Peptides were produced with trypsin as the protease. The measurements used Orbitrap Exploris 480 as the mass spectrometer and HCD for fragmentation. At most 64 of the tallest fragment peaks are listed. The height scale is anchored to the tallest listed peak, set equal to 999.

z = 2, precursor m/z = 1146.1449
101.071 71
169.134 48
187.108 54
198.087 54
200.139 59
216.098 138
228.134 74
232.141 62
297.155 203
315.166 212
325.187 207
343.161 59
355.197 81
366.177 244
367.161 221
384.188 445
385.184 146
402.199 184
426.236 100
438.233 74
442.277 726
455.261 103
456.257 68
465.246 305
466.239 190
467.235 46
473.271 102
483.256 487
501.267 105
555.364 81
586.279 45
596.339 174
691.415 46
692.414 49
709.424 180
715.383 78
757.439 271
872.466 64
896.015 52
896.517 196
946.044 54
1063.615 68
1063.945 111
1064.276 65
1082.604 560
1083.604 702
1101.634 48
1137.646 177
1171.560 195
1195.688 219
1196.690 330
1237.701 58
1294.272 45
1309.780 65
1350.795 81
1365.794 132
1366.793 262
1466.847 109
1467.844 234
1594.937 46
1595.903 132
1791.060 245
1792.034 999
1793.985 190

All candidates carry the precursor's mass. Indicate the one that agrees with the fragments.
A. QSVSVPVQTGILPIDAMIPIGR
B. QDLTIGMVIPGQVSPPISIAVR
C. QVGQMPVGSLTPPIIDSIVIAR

Answer A: QSVSVPVQTGILPIDAMIPIGR. The number of matched b and y ions is 14 for A, 0 for B and 1 for C.

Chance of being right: 98%
Interpreted peaks:
* 442.277 = y4
* 1083.604 = y10 M+1
* 1082.604 = y10
* 483.256 = b5-H2O
* 384.188 = b4-H2O
* 757.439 = y7
* 1195.688 = y11
* 315.166 = b3
* 325.187 = int. PVQ
* 297.155 = b3-H2O
* 402.199 = b4
* 596.339 = int. PVQTGI
* 216.098 = b2
* 1365.794 = y13
* 1466.847 = y14
* 501.267 = b5
* 473.271 = a5
* 426.236 = int. PVQT
* 555.364 = y5
* 101.071 = a1
* 872.466 = y8
* 232.141 = y2
* 198.087 = b2-H2O
* 896.015 = y17²⁺